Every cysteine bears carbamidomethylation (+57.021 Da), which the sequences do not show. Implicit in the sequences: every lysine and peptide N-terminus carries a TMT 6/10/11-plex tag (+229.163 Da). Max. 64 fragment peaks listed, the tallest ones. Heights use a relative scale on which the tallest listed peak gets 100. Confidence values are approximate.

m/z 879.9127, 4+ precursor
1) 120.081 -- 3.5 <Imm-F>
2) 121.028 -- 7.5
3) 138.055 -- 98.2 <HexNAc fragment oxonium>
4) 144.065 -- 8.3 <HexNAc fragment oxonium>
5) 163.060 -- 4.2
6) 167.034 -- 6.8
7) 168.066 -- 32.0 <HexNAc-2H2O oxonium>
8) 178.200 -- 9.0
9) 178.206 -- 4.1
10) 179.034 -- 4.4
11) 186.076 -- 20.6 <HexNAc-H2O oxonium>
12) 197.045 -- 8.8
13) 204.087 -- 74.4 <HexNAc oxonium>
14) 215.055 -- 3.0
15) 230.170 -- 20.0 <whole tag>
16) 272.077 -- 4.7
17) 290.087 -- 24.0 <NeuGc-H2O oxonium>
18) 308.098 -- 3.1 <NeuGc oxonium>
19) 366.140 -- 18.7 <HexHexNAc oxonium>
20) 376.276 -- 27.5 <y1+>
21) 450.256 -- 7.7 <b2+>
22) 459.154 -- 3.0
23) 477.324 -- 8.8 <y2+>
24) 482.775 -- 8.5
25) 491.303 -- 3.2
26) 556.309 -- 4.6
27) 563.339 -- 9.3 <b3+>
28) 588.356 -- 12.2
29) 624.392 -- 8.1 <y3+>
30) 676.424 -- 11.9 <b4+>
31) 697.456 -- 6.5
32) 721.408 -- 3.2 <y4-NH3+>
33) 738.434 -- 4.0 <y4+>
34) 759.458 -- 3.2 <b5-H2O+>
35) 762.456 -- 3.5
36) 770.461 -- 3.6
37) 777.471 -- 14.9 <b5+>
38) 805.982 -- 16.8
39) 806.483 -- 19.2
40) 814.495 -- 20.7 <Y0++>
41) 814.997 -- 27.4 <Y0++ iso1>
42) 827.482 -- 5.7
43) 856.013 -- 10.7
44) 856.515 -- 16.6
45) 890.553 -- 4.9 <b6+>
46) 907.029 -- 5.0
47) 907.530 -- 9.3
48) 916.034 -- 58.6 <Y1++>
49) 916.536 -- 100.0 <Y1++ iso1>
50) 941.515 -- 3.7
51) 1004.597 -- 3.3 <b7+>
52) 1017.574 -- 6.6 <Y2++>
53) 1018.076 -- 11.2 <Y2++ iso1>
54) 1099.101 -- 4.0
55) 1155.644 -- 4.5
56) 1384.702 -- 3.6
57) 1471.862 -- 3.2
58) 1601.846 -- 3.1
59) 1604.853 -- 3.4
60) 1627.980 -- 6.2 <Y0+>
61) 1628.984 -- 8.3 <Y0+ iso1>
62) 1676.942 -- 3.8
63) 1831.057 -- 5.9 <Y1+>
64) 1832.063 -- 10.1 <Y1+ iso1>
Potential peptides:
  GYLLTLN[Glycan:HexNAc3Hex6NeuGc1]FTK | good, 90%
Theoretical neutral mass: 3515.6205 Da
Error: +0.3 ppm
Intensity explained: 76%
Cleavages seen: 8 of 9
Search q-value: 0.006
Protein's organism: Mus musculus
Residues whose order the peaks leave open: G1-Y2

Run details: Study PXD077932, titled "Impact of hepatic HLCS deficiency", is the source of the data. Derived from Mus musculus. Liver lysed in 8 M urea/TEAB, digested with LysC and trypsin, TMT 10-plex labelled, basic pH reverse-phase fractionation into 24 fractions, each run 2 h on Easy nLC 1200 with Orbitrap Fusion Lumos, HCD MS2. Sample conditions: run type: fraction series; material: liver; genotype: Hlcs floxed; time: 24 h fasted; tmt mix: eGFP-injected control and iCre-injected Hlcs liver knockout; fraction: 12. Peptides were generated by digestion with trypsin. These are HCD spectra acquired on Orbitrap Fusion Lumos.